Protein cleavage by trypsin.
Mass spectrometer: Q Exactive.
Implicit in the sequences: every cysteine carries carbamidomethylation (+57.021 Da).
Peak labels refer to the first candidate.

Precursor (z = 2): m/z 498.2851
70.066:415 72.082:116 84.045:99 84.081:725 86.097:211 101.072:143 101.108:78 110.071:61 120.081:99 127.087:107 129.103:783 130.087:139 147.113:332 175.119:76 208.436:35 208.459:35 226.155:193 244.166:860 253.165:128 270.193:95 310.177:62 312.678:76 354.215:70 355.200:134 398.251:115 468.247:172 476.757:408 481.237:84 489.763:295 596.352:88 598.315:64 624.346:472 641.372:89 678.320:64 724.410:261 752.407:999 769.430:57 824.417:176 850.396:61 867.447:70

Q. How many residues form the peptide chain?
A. Residues: 8.

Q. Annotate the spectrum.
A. immonium P = 70.07, immonium E-H2O = 84.05, immonium K-NH3 = 84.08, immonium L/I = 86.10, immonium Q = 101.07, immonium K = 101.11, y1-H2O = 129.10, y1-NH3 = 130.09, y1 = 147.11, y2-H2O = 226.16, y2 = 244.17, b2-NH3 = 253.17, b2 = 270.19, b5++ = 312.68, y3-H2O = 354.22, y3-NH3 = 355.20, b3 = 398.25, a5 = 596.35, y5 = 598.32, b5 = 624.35, a6 = 724.41, b6 = 752.41

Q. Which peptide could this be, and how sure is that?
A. LRQPEQPK
Estimated confidence: high
Also possible: none

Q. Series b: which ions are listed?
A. b2, b3, b5 and b6.

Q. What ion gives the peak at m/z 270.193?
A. m/z 270.193 is assigned as b2, that is, the first 2 residues (LR), charge 1+.